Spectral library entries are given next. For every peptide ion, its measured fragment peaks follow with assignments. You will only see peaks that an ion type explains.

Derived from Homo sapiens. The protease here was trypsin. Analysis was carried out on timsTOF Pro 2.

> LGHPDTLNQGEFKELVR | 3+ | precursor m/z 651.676
[308.168]=47 = b3
[396.239]=15 = y6^2+
[424.715]=15 = b8^2+
[516.315]=47 = y4
[553.304]=28 = y9^2+
[594.972]=34 = y15^3+
[644.406]=39 = y5
[791.472]=54 = y6
[840.422]=14 = b15^2+
[920.513]=61 = y7
[977.546]=57 = y8
[1219.659]=44 = y10
[1645.839]=549 = y14
[1839.906]=76 = y16
[1953.013]=999 = precursor
Confidence in the match: confident, 99%